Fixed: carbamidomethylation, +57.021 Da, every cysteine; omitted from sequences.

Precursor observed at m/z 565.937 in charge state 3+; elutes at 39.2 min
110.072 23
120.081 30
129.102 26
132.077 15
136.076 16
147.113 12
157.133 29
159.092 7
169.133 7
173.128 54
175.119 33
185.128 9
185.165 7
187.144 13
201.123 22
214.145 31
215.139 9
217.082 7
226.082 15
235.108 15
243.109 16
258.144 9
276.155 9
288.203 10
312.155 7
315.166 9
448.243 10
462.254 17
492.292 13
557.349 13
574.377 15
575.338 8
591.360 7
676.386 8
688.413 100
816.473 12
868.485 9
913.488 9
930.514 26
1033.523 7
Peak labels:
m/z 147.11: y1+ +K
m/z 276.16: y2+ +E
m/z 462.25: y4+ +SV
m/z 575.34: y5+ +I
m/z 676.39: y6+ +T
m/z 185.13: b2+ +AL
m/z 129.10: y1-H2O+
m/z 258.14: y2-H2O+
m/z 157.13: a2+
Best match: ALDTLEDDM(ox)TISVEK
P(correct): 90%
Also possible: none in contention
Monoisotopic mass: 1694.7920 Da | Intensity explained: 18% | Cleavages seen: 6 of 14 | Source protein: Squalene synthase (FDFT1, P37268) | Protein positions: 78-92 | Neutral mass: 1694.789 Da
Probable co-eluting peptide: SINQPVAFVR, 2+, precursor 565.82. Ions: y1+ 175.12, b2+ 201.12, b3+ 315.17, y4+ 492.29, y5+ 591.36, y6+ 688.41, y7+ 816.47, y8+ 930.51

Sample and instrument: Recorded for this sample: material: SDS-PAGE gel band of immunoprecipitate; treatment: immunoprecipitation with monoclonal antibody; extract: antibody pull-down, in-gel digest. The protease used was trypsin. Peptides were fragmented with HCD.